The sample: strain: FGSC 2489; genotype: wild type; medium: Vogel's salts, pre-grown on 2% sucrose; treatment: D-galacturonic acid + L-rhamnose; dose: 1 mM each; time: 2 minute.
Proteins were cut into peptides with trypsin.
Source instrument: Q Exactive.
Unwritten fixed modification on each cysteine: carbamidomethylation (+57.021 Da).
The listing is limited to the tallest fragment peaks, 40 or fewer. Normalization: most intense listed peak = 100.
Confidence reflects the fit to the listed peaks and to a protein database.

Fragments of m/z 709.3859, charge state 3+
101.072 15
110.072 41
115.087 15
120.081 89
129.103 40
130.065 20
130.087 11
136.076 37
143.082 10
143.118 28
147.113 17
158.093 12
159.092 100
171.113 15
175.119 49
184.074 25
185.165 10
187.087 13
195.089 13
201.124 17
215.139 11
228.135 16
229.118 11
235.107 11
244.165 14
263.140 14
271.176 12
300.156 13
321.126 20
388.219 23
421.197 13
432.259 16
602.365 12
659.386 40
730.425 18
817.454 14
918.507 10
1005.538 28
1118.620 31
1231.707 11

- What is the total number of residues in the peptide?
  It has 22 residues.

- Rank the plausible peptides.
  AAWTTAVGHILSTSAGGIGLSR (firm, 99%)

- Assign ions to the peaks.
  159.092 W immonium, 175.119 y1, 110.072 H immonium, 659.386 y7, 1118.620 y12, 143.118 internal AV-CO, 1005.538 y11, 730.425 y8, 201.124 internal LS, 228.135 internal AVG, 432.259 y4, 115.087 a2, 171.113 internal AV, 817.454 y9, 195.089 internal GH, 602.365 y6, 158.093 y1-NH3, 1231.707 y13, 918.507 y10, 143.082 b2

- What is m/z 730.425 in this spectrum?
  What appears at m/z 730.425 is y8, namely the last 8 residues (AGGIGLSR), charge 1+.